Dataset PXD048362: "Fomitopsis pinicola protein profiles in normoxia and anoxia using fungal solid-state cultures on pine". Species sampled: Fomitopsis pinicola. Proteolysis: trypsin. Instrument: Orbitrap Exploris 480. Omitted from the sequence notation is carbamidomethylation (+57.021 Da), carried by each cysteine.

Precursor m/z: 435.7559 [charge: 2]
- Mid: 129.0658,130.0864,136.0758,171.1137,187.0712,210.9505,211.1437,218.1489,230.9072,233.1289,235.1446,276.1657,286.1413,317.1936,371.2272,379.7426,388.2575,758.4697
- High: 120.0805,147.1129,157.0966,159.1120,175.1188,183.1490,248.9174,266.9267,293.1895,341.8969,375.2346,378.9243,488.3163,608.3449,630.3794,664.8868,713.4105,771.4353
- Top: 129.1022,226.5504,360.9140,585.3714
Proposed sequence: VGEPLVTR, 99%
Modifications: none
Calculated mass: 869.4971 Da
Precursor mass error: +0.2 ppm
Matched intensity: 46%
Cleavages seen: 7 of 7
Source protein: Serine/threonine-protein phosphatase (FOMPIDRAFT_1161651, S8FT61)
Location: 290-297
Stretches of unproven order: none
Fragment annotation: 129.1022 [a2], 157.0966 [b2], 175.1188 [y1], 183.1490 [internal-PL-CO], 187.0712 [internal-GE], 211.1437 [internal-PL], 276.1657 [y2], 286.1413 [b3], 293.1895 [y5^2+], 375.2346 [y3], 488.3163 [y4], 585.3714 [y5], 771.4353 [y7]